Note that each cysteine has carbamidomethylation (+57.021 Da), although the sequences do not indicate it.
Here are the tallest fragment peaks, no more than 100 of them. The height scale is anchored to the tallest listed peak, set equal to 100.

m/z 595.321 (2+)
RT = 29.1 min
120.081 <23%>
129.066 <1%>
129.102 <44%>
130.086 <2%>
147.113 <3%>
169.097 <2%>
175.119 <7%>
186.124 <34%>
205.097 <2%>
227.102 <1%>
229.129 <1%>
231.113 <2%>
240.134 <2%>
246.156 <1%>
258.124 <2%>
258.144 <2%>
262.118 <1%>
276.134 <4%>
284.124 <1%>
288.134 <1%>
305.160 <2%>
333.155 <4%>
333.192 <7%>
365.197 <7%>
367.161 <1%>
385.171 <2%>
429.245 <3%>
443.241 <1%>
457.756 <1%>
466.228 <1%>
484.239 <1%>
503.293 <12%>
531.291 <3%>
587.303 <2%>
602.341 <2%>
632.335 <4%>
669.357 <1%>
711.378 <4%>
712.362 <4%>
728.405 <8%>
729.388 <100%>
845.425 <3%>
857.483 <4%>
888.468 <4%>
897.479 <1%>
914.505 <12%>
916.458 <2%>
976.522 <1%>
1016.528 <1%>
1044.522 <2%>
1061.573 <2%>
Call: GAFGKPQ(deam)GTVAR
Match probability: 99%
Mods: deamidation on Q7 | Theoretical neutral mass: 1188.6251 Da | Share of listed intensity explained: 75% | Neutral mass: 1188.627 Da
Matched peaks: 120.081 immonium F, 129.066 b2, 175.119 y1, 186.124 int(GK), 205.097 int(FG), 227.102 int(PQ(deam)), 229.129 y2-NH3, 240.134 int(GTV-H2O), 246.156 y2, 258.124 b3-H2O, 258.144 int(GTV), 276.134 b3, 284.124 int(PQ(deam)G), 305.160 a4, 333.155 b4, 333.192 int(FGK), 365.197 y7++, 385.171 int(PQ(deam)GT), 429.245 y8++, 443.241 b5-H2O, 457.756 y9++, 484.239 int(PQ(deam)GTV), 503.293 y5, 531.291 y10++, 632.335 y6, 711.378 y7-H2O, 712.362 y7-NH3, 729.388 y7, 857.483 y8, 897.479 y9-NH3, 914.505 y9, 1061.573 y10

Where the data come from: Origin (species): Homo sapiens. Sample details: clinical group: histologically normal; time: fetal; material: liver; extract: basic reversed-phase peptide fractionation; method: basic reversed-phase fractionation, LTQ Orbitrap Elite; fraction: 33. The proteins had been digested by trypsin. MS/MS fragmentation: HCD.